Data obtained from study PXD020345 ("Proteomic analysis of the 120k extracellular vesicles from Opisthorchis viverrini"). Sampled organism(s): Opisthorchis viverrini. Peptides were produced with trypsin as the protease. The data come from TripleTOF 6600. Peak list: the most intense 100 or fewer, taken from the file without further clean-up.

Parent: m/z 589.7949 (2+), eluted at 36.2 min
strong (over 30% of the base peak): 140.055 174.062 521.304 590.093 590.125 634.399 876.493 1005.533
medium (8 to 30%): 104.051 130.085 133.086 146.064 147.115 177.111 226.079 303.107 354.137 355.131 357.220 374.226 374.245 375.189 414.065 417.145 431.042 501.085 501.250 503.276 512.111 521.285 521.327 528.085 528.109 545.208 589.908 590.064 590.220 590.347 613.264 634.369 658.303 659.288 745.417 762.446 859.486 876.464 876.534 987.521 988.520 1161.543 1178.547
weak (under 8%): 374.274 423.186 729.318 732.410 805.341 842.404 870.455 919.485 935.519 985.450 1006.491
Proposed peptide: (ac)-MENQLFNLK
ID confidence: confident
Theoretical neutral mass: 1177.5801 Da
Precursor neutral mass: 1177.575 Da
Assigned peaks: 521.304 = y_4+ | 634.399 = y_5+ | 876.493 = y_7+ | 1005.533 = y_8+ | 174.062 = b_1+ | 988.520 = y_8-NH3+ | 545.208 = b_4+ | 374.245 = y_3+ | 146.064 = a_1+ | 762.446 = y_6+ | 104.051 = imm. M | 503.276 = y_8++ | 859.486 = y_7-NH3+ | 745.417 = y_6-NH3+ | 357.220 = y_3-NH3+ | 147.115 = y_1+ | 987.521 = y_8-H2O+ | 658.303 = b_5+ | 130.085 = y_1-NH3+ | 303.107 = b_2+ | 417.145 = b_3+ | 805.341 = b_6+